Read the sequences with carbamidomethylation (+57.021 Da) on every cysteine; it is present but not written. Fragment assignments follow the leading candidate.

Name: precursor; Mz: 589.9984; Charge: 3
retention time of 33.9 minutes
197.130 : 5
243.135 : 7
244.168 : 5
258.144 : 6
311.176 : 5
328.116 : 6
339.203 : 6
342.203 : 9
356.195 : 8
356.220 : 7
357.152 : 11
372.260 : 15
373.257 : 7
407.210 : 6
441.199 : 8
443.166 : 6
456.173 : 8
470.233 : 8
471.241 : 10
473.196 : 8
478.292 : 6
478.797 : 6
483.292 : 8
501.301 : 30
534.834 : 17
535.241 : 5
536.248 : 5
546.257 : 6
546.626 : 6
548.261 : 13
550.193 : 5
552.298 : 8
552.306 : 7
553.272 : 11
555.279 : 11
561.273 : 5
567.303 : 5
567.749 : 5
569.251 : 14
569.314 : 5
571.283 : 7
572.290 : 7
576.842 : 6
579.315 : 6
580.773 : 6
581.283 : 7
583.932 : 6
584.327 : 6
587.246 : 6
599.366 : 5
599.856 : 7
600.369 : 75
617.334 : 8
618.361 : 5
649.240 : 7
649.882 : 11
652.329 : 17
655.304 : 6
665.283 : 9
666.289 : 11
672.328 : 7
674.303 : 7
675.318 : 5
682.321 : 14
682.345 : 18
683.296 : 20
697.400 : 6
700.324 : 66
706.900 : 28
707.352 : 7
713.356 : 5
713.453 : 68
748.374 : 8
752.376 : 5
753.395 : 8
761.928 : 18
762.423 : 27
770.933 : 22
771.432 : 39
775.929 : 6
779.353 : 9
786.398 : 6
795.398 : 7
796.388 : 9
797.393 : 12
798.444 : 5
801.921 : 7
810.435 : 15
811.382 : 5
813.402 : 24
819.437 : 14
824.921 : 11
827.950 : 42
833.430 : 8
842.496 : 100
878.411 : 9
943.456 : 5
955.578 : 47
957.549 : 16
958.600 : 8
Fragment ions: 842.496 y7, 600.369 y5, 713.453 y6, 700.324 b6, 955.578 y8, 827.950 y14²⁺, 771.432 y13²⁺ iso1, 501.301 y4, 706.900 y12²⁺, 762.423 y13-NH3²⁺, 813.402 b7, 770.933 y13²⁺, 683.296 b6-NH3, 761.928 y13-H2O²⁺, 534.834 y9²⁺, 372.260 y3, 682.321 b6-H2O, 819.437 y14-NH3²⁺, 553.272 b5-H2O, 649.882 y11²⁺, 357.152 internal NQN, 471.241 internal ELVE, 342.203 internal ELV, 796.388 b7-NH3, 470.233 b4, 473.196 internal QNTE, 356.195 b3, 483.292 y4-H2O, 552.306 y14³⁺, 672.328 a6, 243.135 internal EI, 571.283 b5, 795.398 b7-H2O, 478.797 y8²⁺ iso1, 258.144 internal EK, 584.327 parent-NH3³⁺, 478.292 y8²⁺, 244.168 y2
Interpretation: LNQNTEIIELVEKPK
Confidence: 99%
PTMs: none
Monoisotopic mass: 1766.9778 Da
Precursor error: -2.5 ppm
Bonds covered: 13 of 14
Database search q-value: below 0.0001

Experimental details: Organism of origin: Flavobacterium sp. F52. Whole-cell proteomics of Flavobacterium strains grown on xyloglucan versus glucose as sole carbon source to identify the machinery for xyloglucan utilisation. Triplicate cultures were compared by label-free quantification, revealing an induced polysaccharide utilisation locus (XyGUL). Recorded for this sample: strain: DSM2064 (UW101); material: whole cells; medium: minimal A medium with xyloglucan. Protein cleavage by trypsin. Run on Orbitrap Fusion.